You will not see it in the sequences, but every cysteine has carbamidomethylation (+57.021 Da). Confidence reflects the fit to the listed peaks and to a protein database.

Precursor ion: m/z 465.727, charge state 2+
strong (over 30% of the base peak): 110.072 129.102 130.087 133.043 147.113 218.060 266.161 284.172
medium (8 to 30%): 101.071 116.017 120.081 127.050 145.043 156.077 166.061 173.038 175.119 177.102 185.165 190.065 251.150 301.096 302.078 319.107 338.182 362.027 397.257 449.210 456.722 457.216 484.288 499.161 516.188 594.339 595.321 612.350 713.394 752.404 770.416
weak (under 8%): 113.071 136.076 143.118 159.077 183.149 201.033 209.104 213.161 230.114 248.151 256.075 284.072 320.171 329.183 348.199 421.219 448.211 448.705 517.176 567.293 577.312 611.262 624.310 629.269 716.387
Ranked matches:
1) CGTQSIHK 99%
Monoisotopic mass: 929.4389 Da | Protein: 2-amino-3-ketobutyrate coenzyme A ligase, mitochondrial (GCAT, O75600) | Protein's organism: Homo sapiens | Measured neutral mass: 929.439 Da | Order not shown by the fragments: none
Ions assigned:
110.072: H immonium
284.172: y_2
133.043: a_1
129.102: y_1-H2O
147.113: y_1
266.161: y_2-H2O
130.087: y_1-NH3
218.060: b_2
484.288: y_4
319.107: b_3
770.416: y_7
713.394: y_6
595.321: y_5-NH3
190.065: a_2
301.096: b_3-H2O
338.182: SIH internal
251.150: IH internal
612.350: y_5
457.216: precursor-NH3^2
456.722: precursor-H2O^2
101.071: Q immonium
752.404: y_7-H2O
397.257: y_3
594.339: y_5-H2O
516.188: b_5-H2O
320.171: SIH-H2O internal
159.077: GT internal
517.176: b_5-NH3
230.114: TQ internal
629.269: b_6-H2O
329.183: QSI internal
348.199: y_6-H2O^2

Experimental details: Source organism: Homo sapiens. Sample conditions: material: liver tissue; method: LC-MS/MS, Q Exactive HF. Fragment ions were generated by HCD.